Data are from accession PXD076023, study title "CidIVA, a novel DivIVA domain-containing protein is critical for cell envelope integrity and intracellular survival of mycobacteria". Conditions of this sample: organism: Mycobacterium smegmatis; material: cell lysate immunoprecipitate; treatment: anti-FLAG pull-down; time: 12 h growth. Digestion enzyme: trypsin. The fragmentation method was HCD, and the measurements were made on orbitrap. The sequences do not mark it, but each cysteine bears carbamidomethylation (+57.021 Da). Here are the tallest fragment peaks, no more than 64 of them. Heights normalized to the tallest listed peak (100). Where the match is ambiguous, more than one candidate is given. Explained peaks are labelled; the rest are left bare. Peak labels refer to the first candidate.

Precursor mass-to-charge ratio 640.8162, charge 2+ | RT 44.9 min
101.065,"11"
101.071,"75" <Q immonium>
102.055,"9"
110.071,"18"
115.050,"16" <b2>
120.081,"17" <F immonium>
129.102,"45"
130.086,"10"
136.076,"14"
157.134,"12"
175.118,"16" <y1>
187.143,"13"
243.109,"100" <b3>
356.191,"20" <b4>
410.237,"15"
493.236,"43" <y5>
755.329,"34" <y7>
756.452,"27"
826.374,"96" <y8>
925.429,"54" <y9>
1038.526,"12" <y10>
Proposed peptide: GGQLVAFDSSSGR (secure, 99%)
PTMs: none | Precursor mass error: +1.7 ppm | Cleavages seen: 7 of 12 | Neutral mass: 1279.618 Da | Stretches of unproven order: F7-D8, S9-G12